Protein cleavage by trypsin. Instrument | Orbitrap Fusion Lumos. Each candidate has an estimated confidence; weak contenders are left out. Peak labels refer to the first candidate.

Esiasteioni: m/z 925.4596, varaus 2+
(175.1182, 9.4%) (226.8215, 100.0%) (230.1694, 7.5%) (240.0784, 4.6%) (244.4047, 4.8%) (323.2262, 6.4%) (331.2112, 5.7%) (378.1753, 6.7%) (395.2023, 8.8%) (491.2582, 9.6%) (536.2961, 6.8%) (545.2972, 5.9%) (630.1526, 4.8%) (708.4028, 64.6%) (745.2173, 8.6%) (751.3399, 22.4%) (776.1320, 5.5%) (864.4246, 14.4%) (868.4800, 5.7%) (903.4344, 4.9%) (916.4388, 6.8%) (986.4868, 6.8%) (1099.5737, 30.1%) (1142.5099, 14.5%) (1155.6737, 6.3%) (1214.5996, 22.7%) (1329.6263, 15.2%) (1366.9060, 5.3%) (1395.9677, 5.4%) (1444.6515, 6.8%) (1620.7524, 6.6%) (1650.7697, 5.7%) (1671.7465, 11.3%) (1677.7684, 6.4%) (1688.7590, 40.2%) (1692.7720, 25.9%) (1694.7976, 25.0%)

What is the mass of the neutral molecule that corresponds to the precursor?
1848.905 Da, which is the difference m/z − 1.00728 multiplied by 2.

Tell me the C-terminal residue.
Arginine (R).

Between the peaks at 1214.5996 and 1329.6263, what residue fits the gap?
It works out to 115.0267, which fits aspartate (D) (residue mass 115.0269).

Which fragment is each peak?
y(1) at 175.1182 | y(3)-NH3 at 378.1753 | y(3) at 395.2023 | y(4)-NH3 at 491.2582 | y(6) at 708.4028 | b(4) at 751.3399 | b(5) at 864.4246 | y(8) at 986.4868 | y(9) at 1099.5737 | b(7) at 1142.5099 | y(10) at 1214.5996 | y(11) at 1329.6263 | y(12) at 1444.6515

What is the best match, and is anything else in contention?
[+304.2071]-TDDDLYDTVIGYR [almost certain]

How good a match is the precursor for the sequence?
Compared with the calculated m/z (925.4606), the error amounts to -1.1 ppm.

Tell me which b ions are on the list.
b4, b5 and b7.

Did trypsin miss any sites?
No missed sites.